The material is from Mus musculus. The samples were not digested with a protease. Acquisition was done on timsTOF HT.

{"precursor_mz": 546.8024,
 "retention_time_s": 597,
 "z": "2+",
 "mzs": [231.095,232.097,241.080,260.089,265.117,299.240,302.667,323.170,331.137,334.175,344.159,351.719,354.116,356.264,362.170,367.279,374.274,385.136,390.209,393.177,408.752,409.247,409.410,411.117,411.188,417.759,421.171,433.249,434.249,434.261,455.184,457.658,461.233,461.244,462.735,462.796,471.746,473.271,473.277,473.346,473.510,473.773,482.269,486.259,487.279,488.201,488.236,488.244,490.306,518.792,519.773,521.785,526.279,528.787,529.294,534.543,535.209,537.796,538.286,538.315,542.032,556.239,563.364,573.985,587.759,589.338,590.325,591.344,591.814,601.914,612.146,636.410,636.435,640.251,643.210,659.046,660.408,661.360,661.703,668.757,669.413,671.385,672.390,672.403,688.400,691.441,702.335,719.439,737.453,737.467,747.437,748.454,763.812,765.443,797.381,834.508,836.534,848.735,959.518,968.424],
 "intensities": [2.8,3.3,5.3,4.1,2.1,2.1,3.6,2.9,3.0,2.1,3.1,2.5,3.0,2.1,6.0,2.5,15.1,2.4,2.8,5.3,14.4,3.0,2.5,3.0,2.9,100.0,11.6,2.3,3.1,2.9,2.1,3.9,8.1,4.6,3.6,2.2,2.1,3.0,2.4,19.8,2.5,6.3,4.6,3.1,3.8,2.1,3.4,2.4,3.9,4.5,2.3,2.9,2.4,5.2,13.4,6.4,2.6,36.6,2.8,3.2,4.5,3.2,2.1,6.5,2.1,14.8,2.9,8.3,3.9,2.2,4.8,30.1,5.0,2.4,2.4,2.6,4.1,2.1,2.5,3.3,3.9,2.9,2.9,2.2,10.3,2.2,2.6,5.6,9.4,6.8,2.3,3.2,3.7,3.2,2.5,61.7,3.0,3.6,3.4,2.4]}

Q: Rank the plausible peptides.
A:
1. EEPTYVKVK - 99%

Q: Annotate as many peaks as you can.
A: 231.095 a(2) | 241.080 b(2)-H2O | 265.117 int TY | 344.159 int PTY-H2O | 356.264 y(3)-H2O | 362.170 int PTY | 374.274 y(3) | 408.752 y(7)-H2O++ | 409.247 y(7)-NH3++ | 417.759 y(7)++ | 473.271 y(8)-H2O++ | 473.346 y(4) | 490.306 int YVKV | 537.796 p-H2O++ | 538.286 p-NH3++ | 589.338 int PTYVK | 636.410 y(5) | 688.400 int PTYVKV | 719.439 y(6)-H2O | 737.453 y(6) | 834.508 y(7)

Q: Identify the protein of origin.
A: Cytochrome c oxidase subunit 1 (Mtco1, P00397), residues 506 to 514; number of other genes with the same peptide: 2.

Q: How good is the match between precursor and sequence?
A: m/z calculated: 546.8004. Resulting error: +3.6 ppm.